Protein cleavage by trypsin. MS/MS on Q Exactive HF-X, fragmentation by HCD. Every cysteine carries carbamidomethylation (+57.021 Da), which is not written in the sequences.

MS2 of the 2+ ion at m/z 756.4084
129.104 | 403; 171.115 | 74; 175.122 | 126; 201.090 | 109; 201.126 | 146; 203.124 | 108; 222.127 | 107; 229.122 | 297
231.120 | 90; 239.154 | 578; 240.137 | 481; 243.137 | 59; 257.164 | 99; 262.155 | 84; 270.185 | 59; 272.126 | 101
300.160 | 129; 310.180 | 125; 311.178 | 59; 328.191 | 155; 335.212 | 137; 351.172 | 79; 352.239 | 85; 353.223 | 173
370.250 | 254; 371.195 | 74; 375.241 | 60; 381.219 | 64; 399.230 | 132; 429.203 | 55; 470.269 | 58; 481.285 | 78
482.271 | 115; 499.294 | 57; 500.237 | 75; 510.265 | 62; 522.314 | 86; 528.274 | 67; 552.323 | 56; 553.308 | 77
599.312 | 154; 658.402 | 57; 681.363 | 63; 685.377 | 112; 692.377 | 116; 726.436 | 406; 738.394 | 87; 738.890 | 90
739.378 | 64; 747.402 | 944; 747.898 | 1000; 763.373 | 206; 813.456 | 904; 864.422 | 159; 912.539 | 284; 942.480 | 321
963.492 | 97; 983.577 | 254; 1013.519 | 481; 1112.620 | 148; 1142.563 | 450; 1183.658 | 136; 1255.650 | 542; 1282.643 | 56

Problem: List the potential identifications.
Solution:
- QKLEAEGAYFLSR (prob. 0.99)

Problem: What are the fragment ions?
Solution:
- y(1), 175.12
- y(2), 262.16
- y(3), 375.24
- y(4), 522.31
- y(5), 685.38
- y(8), 942.48
- y(9), 1013.52
- y(10), 1142.56
- y(11), 1255.65
- y(12)^2, 692.38
- b(2), 257.16
- b(3), 370.25
- b(4), 499.29
- b(2)-18, 239.15
- b(2)-17, 240.14
- b(3)-18, 352.24
- b(3)-17, 353.22
- b(4)-18, 481.29
- b(4)-17, 482.27
- b(5)-18, 552.32
- b(5)-17, 553.31
- b(6)-18, 681.36
- b(7)-18, 738.39
- b(7)-17, 739.38
- precursor-18^2, 747.40
- precursor-17^2, 747.90
- int EA, 201.09
- int LS, 201.13
- int LE, 243.14
Further peaks fit a co-eluting peptide: EVVAEAVSPAAAAAVR (2+), giving b(2) 229.12, b(3) 328.19, b(4) 399.23, b(5) 528.27, b(6) 599.31, y(8) 726.44, y(10) 912.54, y(11) 983.58, y(12) 1112.62, y(13) 1183.66